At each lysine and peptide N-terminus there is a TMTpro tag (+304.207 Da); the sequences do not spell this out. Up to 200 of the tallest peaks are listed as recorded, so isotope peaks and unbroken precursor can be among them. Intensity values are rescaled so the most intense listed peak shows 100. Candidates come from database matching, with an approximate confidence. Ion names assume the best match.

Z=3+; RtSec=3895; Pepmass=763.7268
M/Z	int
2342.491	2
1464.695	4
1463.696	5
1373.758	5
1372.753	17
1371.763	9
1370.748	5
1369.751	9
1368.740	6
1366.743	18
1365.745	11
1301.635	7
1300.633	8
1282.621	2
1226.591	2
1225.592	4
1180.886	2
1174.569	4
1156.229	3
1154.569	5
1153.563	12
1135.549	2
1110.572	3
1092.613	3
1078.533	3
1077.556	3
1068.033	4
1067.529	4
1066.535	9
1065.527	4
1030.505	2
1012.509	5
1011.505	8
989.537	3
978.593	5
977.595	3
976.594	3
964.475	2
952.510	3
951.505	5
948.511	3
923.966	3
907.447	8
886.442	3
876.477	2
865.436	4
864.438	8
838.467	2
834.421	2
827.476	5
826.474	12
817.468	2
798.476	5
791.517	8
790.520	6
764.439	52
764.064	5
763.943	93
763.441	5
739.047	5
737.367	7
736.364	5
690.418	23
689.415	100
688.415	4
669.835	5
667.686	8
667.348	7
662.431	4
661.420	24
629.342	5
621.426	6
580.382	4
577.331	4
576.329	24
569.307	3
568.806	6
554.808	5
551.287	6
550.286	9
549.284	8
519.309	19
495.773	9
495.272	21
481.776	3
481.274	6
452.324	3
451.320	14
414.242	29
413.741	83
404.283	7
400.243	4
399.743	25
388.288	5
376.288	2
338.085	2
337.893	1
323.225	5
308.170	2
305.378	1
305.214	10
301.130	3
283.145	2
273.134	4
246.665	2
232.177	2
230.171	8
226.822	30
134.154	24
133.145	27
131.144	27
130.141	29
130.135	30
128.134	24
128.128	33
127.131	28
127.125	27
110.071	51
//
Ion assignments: {"951.505": "y6", "1066.535": "y7 +D", "1153.563": "y8 +S", "1300.633": "y9 +F", "1463.696": "y10 +Y", "404.283": "b1 +V", "519.309": "b2 +D", "576.329": "b3 +G", "689.415": "b4 +L", "826.474": "b5 +H", "413.741": "b5^2", "989.537": "b6 +Y", "495.272": "b6^2", "568.806": "b7^2 +F", "669.835": "b9^2 +SD", "1135.549": "y8-H2O", "1282.621": "y9-H2O", "376.288": "a1", "661.420": "a4", "798.476": "a5", "273.134": "int(HY-CO)", "301.130": "int(HY)", "308.170": "int(GLH)", "110.071": "imm(H)", "305.214": "cleaved tag", "127.125": "tag reporter", "127.131": "tag reporter", "128.128": "tag reporter", "128.134": "tag reporter", "130.135": "tag reporter", "130.141": "tag reporter", "131.144": "tag reporter", "133.145": "tag reporter", "134.154": "tag reporter", "414.242": "b5^2 iso1", "495.773": "b6^2 iso1", "569.307": "b7^2 iso1", "577.331": "b3 iso1", "690.418": "b4 iso1", "827.476": "b5 iso1", "952.510": "y6 iso1", "1067.529": "y7 iso1", "1154.569": "y8 iso1", "1301.635": "y9 iso1", "1464.695": "y10 iso1"}
Peptide: VDGLHYFSDNKDVDG - 0.99
Theoretical neutral mass: 2288.1570 Da | Error: +0.7 ppm | Matched intensity: 59%

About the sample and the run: Digestion protease: trypsin. The measurements were made on Orbitrap Fusion Lumos.